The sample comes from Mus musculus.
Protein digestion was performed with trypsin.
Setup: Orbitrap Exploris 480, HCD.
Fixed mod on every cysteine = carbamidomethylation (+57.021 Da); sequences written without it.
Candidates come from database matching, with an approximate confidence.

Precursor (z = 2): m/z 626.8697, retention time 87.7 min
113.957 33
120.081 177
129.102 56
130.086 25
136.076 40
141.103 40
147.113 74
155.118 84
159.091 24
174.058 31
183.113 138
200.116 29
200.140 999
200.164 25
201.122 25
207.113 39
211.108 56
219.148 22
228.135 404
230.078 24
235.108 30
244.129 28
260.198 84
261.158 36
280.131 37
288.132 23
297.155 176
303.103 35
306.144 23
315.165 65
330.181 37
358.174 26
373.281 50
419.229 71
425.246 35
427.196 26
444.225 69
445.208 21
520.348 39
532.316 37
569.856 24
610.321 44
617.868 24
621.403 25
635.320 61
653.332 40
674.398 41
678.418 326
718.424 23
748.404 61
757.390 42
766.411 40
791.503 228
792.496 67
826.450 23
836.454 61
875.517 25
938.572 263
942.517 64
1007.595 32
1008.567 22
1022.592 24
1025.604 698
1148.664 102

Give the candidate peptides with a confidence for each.
1. NLSFLGTFILK - 0.99

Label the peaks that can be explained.
120.08,immonium F
129.10,y1-18
130.09,y1-17
147.11,y1
183.11,internal LS-18
200.14,a2
201.12,internal LS
207.11,internal SF-28
211.11,b2-17
228.14,b2
235.11,internal SF
260.20,y2
261.16,internal FL
297.16,b3-18
306.14,internal GTF
315.17,b3
373.28,y3
419.23,internal FLGT
444.23,b4-18
445.21,b4-17
520.35,y4
617.87,p-18^2
621.40,y5
678.42,y6
791.50,y7
938.57,y8
1007.60,y9-18
1008.57,y9-17
1025.60,y9

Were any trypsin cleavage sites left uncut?
The peptide contains none.

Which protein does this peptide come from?
UDP-N-acetylglucosamine--dolichyl-phosphate N-acetylglucosaminephosphotransferase (Dpagt1, P42867), residues 327 to 337.

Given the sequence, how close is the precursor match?
theoretical_mz=626.8686; error=+1.7 ppm.

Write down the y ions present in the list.
y1, y2, y3, y4, y5, y6, y7, y8 and y9.